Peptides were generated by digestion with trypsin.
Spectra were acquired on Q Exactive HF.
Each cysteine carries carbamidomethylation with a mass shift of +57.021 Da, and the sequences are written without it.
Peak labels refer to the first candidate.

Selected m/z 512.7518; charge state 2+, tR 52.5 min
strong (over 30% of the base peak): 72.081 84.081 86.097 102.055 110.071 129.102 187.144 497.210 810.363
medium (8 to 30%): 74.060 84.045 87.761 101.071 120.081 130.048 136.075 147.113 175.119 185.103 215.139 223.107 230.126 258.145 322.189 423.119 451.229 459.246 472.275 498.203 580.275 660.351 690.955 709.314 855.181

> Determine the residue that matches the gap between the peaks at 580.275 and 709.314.
The gap amounts to 129.039; the matching residue is glutamate (E) at residue mass 129.043.

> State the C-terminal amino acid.
Arginine, written R.

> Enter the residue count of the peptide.
8 residues.

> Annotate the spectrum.
74.060 a1; 84.045 imm E-H2O; 86.097 imm L/I; 102.055 imm E; 120.081 imm F; 175.119 y1; 187.144 a2; 215.139 b2; 322.189 y2; 451.229 y3; 580.275 y4; 709.314 y5; 810.363 y6

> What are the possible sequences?
TLTEEEFR
Reliability: firm
Runners-up: -